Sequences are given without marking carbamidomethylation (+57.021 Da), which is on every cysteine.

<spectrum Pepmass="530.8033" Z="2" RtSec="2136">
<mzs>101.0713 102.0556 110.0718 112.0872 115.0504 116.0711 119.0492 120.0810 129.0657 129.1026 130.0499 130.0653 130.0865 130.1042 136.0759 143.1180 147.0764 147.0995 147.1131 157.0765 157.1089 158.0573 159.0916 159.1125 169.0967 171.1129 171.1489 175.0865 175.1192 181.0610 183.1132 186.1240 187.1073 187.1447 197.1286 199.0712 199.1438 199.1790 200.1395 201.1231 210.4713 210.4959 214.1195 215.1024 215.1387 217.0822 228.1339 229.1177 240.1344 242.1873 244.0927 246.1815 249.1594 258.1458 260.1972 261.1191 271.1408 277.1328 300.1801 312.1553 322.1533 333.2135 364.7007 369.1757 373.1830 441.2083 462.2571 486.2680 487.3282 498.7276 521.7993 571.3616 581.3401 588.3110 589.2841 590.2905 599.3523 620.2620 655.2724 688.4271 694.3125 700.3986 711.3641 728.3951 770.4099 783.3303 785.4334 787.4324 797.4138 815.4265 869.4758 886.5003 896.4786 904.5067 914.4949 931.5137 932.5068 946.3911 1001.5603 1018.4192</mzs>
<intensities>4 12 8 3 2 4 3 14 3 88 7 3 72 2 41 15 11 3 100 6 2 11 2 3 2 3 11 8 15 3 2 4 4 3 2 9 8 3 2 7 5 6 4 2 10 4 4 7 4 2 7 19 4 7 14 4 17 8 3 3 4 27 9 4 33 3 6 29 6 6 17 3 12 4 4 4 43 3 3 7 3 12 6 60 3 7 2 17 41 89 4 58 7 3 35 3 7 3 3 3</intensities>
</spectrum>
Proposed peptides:
1. RTDLLESVK: almost certain
Modifications: none
Intensity explained: 69%
Cleavages seen: 7 of 8
Source protein: L-threonine dehydratase catabolic TdcB (tdcB, Q182J9)
Organism: Clostridioides difficile
Observed mass: 1059.592 Da
Peak assignments: 102.0556 (imm E); 112.0872 (imm R-NH3); 129.1026 (y1-H2O); 130.0865 (y1-NH3); 147.1131 (y1); 159.1125 (internal SV-CO); 169.0967 (internal SV-H2O); 187.1073 (internal SV); 199.0712 (internal TD-H2O); 201.1231 (internal DL-CO); 217.0822 (internal TD); 229.1177 (internal DL); 246.1815 (y2); 300.1801 (b5++); 333.2135 (y3); 364.7007 (b6++); 373.1830 (b3); 462.2571 (y4); 486.2680 (b4); 521.7993 (prec-H2O++); 571.3616 (a5); 581.3401 (b5-H2O); 599.3523 (b5); 688.4271 (y6); 700.3986 (a6); 711.3641 (b6-NH3); 728.3951 (b6); 787.4324 (a7); 797.4138 (b7-H2O); 815.4265 (b7); 886.5003 (a8); 896.4786 (b8-H2O); 904.5067 (y8); 914.4949 (b8)

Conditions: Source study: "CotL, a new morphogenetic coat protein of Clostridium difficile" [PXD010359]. The sample was sourced from Clostridioides difficile 630. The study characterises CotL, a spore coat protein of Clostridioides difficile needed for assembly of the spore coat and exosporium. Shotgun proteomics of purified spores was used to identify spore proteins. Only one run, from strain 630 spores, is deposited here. Sample details: strain: 630; material: spores; extract: total spore proteins, urea 8 M. Digestion protease: trypsin. Fragmentation by HCD; spectra measured on Q Exactive HF.